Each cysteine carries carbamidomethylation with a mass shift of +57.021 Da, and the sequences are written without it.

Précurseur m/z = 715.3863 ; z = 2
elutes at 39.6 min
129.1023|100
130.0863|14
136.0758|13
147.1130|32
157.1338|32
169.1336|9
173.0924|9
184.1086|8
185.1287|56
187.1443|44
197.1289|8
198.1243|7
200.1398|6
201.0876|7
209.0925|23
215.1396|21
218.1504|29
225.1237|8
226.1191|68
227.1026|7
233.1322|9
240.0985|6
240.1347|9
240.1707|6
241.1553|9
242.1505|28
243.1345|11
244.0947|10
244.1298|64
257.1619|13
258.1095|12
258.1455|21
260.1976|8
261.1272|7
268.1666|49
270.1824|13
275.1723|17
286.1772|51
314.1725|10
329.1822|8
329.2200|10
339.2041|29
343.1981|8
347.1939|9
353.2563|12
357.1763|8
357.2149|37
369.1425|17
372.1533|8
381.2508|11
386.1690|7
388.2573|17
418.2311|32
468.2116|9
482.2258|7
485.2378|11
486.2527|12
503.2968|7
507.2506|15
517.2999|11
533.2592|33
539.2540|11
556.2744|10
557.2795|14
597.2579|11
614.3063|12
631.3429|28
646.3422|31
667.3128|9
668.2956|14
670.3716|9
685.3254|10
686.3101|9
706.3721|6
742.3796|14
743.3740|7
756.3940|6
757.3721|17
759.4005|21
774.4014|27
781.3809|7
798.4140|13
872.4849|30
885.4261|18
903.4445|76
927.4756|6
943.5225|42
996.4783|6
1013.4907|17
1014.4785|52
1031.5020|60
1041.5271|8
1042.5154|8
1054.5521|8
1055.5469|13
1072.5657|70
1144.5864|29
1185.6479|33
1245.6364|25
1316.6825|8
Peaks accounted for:
129.1023: y1-H2O
903.4445: y8
1031.5020: y9
185.1287: b2
1014.4785: y9-NH3
286.1772: b3
268.1666: b3-H2O
533.2592: y5
147.1130: y1
418.2311: y4
157.1338: a2
646.3422: y6
1144.5864: y10
218.1504: y2
774.4014: y7
1245.6364: y11
885.4261: y8-H2O
757.3721: y7-NH3
1013.4907: y9-H2O
507.2506: y9-H2O++
130.0863: y1-NH3
381.2508: b4-H2O
347.1939: y3
329.1822: y3-H2O
357.1763: QLD internal
1316.6825: y12
343.1981: TLQ internal
386.1690: QEQ internal
706.3721: precursor-H2O++
200.1398: y2-H2O
756.3940: y7-H2O
Assignment: LATLQEQLDAEAK
Certainty: good
Also possible: -
Formula: C61H104N16O23
Precursor mass error: +8.4 ppm
Intensity explained: 44%
Bond coverage: 12 of 12
Neutral mass: 1428.758 Da

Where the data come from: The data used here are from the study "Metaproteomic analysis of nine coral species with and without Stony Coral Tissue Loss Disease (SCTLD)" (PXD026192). Metaproteomic survey of the coral holobiont in nine reef-building coral species sampled as apparently healthy colonies or colonies with Stony Coral Tissue Loss Disease (SCTLD), to find molecular traits of disease progression shared across species. The runs here cover six species. Conditions of this sample: organism: Pseudodiploria clivosa; material: coral nubbin (tissue with skeleton). Digestion enzyme: trypsin. Spectrometer: Orbitrap Fusion Lumos.